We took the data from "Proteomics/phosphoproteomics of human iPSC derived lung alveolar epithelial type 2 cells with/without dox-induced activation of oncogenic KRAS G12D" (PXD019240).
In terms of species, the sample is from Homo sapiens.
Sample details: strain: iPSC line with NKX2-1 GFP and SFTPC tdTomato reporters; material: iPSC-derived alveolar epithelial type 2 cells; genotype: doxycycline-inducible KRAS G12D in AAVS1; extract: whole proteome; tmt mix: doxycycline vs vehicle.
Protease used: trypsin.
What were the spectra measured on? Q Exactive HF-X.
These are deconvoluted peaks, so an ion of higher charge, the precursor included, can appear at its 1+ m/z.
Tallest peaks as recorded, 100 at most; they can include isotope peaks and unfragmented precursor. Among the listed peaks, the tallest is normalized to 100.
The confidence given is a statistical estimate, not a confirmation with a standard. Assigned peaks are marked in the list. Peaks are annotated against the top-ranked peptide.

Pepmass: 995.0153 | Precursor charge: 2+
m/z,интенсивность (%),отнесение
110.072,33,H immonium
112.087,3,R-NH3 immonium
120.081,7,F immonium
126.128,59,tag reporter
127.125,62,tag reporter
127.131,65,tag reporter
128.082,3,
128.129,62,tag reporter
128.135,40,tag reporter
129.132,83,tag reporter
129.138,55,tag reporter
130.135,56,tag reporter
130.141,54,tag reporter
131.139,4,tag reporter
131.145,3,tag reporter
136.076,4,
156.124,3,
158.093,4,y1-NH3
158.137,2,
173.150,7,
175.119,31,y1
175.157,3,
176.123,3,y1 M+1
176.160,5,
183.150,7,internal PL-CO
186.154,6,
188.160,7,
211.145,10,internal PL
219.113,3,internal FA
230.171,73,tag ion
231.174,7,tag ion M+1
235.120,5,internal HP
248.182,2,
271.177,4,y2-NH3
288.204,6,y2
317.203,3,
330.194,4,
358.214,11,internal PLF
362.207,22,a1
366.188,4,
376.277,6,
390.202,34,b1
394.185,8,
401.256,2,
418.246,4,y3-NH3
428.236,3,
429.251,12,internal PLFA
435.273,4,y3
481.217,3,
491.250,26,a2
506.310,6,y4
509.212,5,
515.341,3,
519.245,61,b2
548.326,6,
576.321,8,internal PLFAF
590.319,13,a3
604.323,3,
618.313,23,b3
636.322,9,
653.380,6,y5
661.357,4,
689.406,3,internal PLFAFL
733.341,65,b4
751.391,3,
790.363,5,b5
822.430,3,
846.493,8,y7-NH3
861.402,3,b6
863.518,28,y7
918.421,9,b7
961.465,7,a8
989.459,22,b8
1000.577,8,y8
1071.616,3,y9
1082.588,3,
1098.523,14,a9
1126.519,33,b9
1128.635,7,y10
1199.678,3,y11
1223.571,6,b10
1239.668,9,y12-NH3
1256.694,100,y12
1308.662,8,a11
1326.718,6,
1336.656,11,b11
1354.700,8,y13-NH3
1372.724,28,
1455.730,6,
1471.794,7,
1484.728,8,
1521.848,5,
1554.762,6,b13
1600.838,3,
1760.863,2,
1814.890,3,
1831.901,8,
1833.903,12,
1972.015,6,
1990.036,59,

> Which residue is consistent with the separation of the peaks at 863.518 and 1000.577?
Taking the difference yields 137.059, in agreement with histidine (H), residue mass 137.059.

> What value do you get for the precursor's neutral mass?
Computed: 1988.016 Da. Method: (m/z − 1.00728) × 2.

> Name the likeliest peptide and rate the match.
[TMT6plex]-C[Carbamidomethyl]EVN[Deamidated]GAGAHPLFAFLR (confidence 99%)

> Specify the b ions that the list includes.
b1, b2, b3, b4, b5, b6, b7, b8, b9, b10, b11 and b13.

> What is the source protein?
Glutathione peroxidase 1 (GPX1, P07203), residues 115 to 130.

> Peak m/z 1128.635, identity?
Assignment for m/z 1128.635: y10, i.e. the last 10 residues (GAHPLFAFLR), charge 1+.